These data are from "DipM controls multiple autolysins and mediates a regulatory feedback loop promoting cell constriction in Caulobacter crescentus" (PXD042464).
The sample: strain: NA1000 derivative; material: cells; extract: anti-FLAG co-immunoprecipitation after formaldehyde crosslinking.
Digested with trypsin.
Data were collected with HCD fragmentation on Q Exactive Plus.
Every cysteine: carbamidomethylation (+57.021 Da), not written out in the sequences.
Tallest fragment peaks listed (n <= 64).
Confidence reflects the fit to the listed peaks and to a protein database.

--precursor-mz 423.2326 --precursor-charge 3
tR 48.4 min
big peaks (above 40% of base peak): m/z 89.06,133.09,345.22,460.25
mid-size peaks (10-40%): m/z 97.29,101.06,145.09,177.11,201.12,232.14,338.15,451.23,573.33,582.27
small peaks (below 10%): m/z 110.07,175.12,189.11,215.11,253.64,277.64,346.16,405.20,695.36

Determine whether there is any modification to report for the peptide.
No, nothing to report.

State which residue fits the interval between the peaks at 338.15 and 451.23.
Here the gap is 113.08, a match for leucine or isoleucine (L/I) with its residue mass of 113.08.

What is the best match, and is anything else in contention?
AEHLMLLDLGR
Probability correct: 0.99
Competing matches: none close

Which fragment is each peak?
110.07 → immonium H
175.12 → y1
215.11 → y2-NH3
232.14 → y2
338.15 → b3
345.22 → y3
451.23 → b4
460.25 → y4
573.33 → y5
582.27 → b5
695.36 → b6

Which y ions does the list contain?
y1, y2, y3, y4 and y5.

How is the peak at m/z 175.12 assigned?
At m/z 175.12 the ion is y1, which denotes the last residue (R), charge 1+.

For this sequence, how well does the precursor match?
Error in ppm: +0.4 (calculated m/z 423.2324).